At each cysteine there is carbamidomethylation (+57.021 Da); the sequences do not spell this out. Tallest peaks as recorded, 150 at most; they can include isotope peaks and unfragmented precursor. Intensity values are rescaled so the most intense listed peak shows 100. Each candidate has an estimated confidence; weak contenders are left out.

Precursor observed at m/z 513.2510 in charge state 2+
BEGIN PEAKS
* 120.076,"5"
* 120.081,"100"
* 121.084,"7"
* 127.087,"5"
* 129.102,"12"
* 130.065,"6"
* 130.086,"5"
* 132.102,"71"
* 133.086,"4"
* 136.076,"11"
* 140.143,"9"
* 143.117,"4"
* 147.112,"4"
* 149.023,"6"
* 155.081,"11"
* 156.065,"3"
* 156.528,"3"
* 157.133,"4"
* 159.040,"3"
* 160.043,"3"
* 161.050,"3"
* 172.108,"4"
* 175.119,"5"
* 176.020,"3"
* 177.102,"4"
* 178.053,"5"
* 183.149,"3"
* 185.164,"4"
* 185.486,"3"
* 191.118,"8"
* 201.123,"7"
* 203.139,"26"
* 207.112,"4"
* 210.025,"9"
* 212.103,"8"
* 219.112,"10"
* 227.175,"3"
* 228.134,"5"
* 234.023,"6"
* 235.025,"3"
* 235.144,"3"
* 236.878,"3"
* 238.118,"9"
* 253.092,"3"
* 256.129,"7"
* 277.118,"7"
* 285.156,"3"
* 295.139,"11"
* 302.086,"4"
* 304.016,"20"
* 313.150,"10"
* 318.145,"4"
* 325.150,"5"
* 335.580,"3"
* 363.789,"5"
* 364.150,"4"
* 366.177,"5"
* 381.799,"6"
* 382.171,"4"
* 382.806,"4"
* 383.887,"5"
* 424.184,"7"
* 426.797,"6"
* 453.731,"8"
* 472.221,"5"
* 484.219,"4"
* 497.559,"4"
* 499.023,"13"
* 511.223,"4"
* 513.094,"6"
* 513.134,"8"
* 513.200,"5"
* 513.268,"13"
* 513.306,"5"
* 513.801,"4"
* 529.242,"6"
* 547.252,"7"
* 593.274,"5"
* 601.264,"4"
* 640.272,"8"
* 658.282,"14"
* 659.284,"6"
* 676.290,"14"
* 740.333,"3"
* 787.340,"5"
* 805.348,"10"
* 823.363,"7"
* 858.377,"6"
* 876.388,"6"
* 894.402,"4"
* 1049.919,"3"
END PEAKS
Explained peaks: 132.102 is y1; 203.139 is y2; 155.081 is b2; 212.103 is b3; 313.150 is b4; 547.252 is b6; 676.290 is b7; 823.363 is b8; 894.402 is b9; 295.139 is b4-H2O; 382.171 is b5-H2O; 529.242 is b6-H2O; 658.282 is b7-H2O; 805.348 is b8-H2O; 876.388 is b9-H2O; 127.087 is a2; 285.156 is a4; 191.118 is int. FA-CO; 219.112 is int. FA; 238.118 is int. PGT-H2O; 256.129 is int. PGT; 277.118 is int. FE; 364.150 is int. SFE; 424.184 is int. FEF; 120.081 is imm. F; 121.084 is imm. F isotope; 659.284 is b7-H2O isotope
Sequence: GPGTSFEFAL
Match probability: 0.99
Mods: none | Elemental formula: C48H68N10O15 | Calculated mass: 1024.4866 Da | Precursor mass error: +0.9 ppm | Intensity explained: 53% | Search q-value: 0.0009 | From protein: Parkinson disease protein 7 (PARK7, Q99497) | Order taken from the database: G1-P2, S5-F6

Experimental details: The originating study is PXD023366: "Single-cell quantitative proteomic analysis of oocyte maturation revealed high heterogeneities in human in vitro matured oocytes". The sample derives from Homo sapiens. The sample: material: oocyte (single cell); time: germinal vesicle stage; treatment: none (immature). Enzyme used for proteolysis: trypsin. MS/MS on Q Exactive HF, fragmentation by HCD.